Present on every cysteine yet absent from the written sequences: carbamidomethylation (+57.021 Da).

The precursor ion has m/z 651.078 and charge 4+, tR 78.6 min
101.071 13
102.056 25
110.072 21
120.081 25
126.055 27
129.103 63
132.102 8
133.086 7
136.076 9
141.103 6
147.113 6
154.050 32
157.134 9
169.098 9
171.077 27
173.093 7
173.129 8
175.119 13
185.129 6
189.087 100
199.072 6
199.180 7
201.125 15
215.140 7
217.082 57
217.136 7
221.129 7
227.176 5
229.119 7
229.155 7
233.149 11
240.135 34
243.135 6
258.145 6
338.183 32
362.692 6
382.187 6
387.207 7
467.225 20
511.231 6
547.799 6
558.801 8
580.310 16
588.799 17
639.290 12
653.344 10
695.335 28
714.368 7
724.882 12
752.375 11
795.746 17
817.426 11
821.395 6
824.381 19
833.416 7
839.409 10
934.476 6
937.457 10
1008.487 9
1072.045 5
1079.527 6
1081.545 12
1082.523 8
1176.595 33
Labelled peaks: Imm-Q 101.071, Imm-E 102.056, Imm-H 110.072, Imm-F 120.081, Imm-Y 136.076, internal-PA-28 141.103, internal-AL-28 157.134, internal-PA 169.098, internal-IS-28 173.129, y_1 175.119, internal-AL 185.129, a_2 189.087, b_2-18 199.072, internal-IS 201.125, internal-IE-28 215.140, b_2 217.082, internal-DL 229.119, internal-PAA 240.135, internal-IE 243.135, internal-EK 258.145, y_2 338.183, internal-PFH 382.187, y_3 467.225, internal-EPFH 511.231, y_4 580.310, y_10^2 588.799, internal-PFHEQ 639.290, y_5 695.335, y_18^3 714.368, internal-PFHEQI 752.375, y_20^3 795.746, y_14^2 817.426, y_6 824.381, y_7 937.457, y_9 1079.527, y_10 1176.595
Peptide: SEPFHEQISIEKPAALEDLEYR [99%]
Mods: none
Intensity explained: 66%
Cleavages seen: 12 of 21
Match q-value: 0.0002
Source protein: LysM domain-containing protein (AXG93_4443s1020, A0A176VVJ9)
Protein positions: 64-85
Species: Marchantia polymorpha

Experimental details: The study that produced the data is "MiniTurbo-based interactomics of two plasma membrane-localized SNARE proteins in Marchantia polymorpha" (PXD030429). Species sampled: Marchantia polymorpha. Proteins were proteolysed with trypsin. The instrument in this experiment was Q Exactive; ions were fragmented by HCD.